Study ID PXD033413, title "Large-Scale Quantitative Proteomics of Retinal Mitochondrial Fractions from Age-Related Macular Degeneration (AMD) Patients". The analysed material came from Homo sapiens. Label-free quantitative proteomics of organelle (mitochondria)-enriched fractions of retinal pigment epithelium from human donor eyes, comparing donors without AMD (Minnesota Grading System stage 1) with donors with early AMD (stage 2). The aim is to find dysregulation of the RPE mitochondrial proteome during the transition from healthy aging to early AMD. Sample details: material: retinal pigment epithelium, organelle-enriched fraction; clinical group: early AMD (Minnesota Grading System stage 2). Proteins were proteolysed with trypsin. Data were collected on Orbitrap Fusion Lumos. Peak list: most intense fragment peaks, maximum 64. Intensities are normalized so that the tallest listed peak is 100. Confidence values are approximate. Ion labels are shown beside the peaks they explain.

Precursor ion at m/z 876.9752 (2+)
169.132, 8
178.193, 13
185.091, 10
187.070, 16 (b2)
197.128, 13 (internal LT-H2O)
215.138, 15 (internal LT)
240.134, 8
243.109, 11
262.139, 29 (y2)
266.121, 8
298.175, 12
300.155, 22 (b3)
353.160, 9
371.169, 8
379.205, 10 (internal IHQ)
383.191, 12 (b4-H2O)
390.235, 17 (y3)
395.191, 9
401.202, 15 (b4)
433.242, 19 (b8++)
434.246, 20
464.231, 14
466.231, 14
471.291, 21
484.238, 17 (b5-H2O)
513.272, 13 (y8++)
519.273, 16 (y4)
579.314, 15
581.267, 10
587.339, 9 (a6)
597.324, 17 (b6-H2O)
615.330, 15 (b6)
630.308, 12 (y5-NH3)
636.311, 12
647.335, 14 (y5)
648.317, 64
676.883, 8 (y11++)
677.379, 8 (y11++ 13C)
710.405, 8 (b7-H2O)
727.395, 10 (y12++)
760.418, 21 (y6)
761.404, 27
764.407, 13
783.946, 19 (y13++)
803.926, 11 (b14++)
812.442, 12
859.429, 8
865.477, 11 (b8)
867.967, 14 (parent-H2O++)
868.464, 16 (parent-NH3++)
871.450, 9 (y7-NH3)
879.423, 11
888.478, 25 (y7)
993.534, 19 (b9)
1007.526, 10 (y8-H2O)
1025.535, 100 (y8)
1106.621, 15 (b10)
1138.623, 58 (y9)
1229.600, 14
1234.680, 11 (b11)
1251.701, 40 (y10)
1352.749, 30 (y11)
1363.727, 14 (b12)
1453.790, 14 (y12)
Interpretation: GELTTLIHQLQEKDK, 0.99
Elemental formula: C76H129N21O26 | Calculated mass: 1751.9418 Da | Precursor error: -3.4 ppm | Bond coverage: 13 of 14 | Source protein: Kinectin (KTN1, Q86UP2) | Position in protein: 325-339 | Organism: Homo sapiens | Neutral mass: 1751.936 Da